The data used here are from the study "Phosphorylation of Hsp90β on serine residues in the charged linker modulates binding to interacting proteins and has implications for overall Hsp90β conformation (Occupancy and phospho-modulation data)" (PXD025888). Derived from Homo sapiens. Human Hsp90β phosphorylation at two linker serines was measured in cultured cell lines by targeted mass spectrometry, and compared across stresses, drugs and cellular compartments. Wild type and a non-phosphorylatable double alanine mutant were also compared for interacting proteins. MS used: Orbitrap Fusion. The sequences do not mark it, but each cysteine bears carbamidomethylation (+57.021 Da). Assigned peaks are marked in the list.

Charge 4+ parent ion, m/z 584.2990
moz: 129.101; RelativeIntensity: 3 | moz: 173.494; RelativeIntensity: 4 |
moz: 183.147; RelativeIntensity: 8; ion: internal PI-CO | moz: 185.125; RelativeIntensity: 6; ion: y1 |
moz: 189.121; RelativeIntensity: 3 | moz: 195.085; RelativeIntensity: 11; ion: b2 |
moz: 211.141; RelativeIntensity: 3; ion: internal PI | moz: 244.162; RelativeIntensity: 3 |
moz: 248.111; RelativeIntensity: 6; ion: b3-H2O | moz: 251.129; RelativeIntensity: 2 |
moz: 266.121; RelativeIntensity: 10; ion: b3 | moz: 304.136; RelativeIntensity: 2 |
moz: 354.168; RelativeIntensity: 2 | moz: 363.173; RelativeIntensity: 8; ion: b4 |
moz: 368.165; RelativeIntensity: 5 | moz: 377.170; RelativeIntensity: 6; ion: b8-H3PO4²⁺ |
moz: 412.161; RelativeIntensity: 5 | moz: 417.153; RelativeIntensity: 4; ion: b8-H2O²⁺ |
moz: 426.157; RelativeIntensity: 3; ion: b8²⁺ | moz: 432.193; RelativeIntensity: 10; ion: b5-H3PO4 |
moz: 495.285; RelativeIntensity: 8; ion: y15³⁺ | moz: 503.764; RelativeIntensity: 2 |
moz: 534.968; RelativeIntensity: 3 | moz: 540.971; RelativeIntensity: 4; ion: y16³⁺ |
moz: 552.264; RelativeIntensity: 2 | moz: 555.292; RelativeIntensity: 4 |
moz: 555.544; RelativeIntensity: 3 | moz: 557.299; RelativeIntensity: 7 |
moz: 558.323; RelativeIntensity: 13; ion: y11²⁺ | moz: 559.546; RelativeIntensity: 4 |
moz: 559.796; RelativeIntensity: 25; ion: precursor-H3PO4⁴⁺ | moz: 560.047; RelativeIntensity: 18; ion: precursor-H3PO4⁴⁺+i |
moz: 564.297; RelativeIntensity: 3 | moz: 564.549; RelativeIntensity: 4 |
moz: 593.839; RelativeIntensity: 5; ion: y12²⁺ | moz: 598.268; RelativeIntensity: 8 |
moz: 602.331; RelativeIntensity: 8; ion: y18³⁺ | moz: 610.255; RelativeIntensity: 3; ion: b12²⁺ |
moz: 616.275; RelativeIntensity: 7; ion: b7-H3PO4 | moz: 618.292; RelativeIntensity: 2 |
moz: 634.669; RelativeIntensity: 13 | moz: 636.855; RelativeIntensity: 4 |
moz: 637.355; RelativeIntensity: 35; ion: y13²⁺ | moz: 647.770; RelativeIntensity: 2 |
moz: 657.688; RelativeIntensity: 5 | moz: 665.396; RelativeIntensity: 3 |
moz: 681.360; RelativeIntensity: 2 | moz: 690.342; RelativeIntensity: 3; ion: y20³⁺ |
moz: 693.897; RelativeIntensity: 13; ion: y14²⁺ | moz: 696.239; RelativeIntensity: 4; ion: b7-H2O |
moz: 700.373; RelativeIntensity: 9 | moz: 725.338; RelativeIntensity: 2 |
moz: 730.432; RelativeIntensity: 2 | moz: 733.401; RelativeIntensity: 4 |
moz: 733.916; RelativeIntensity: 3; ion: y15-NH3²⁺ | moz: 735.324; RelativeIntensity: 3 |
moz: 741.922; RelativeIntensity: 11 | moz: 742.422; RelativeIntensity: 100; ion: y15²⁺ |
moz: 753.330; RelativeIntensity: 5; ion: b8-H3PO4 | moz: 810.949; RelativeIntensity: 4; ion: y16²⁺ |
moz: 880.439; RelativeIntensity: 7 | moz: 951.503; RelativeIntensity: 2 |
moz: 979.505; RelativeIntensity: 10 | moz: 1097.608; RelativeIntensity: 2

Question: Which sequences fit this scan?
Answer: HGAPS(ph)PSHPISAPQAAAAAALR(+10)R(+10) - high, 95%